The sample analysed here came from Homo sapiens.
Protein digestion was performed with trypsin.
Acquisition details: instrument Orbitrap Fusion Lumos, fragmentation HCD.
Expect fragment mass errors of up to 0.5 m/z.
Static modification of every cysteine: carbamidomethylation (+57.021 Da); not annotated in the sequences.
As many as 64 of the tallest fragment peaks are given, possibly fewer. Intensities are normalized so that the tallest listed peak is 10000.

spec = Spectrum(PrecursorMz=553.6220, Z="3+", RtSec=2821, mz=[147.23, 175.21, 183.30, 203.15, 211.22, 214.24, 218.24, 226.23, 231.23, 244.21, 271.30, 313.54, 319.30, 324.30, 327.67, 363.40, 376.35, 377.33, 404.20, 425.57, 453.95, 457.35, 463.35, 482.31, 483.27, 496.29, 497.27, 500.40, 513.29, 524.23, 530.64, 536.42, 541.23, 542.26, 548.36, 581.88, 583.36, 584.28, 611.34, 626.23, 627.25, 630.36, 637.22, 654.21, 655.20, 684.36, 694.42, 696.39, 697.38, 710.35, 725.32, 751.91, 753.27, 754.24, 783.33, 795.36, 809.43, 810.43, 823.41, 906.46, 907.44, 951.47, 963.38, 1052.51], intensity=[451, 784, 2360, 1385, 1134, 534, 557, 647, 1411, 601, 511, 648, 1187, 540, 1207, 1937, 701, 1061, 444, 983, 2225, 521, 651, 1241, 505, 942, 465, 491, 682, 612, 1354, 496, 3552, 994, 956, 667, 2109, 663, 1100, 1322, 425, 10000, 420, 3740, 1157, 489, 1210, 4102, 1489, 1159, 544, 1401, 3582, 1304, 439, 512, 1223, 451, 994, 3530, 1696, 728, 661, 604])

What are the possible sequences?
CNEHLVPILTYTAK (confidence 0.99)

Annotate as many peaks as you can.
696.39  y6+
654.21  b5+
753.27  b6+
541.23  b4+
906.46  y8+
453.95  y8++
583.36  y5+
907.44  y8+ M+1
697.38  y6+ M+1
626.23  a5+
754.24  b6+ M+1
482.31  y4+ or b8++
809.43  y7+
327.67  b5++
319.30  y3+
655.20  b5+ M+1
377.33  b6++
542.26  b4+ M+1
425.57  b7++
584.28  y5+ M+1
963.38  b8+
524.23  b4-NH3+
218.24  y2+
271.30  b4++
147.23  y1+
810.43  y7+ M+1
404.20  b3+
637.22  b5-NH3+

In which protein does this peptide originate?
Titin (TTN, Q8WZ42), residues 15556 to 15569.

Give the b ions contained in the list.
b3, b4, b5, b6, b7 and b8.

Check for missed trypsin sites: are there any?
Zero.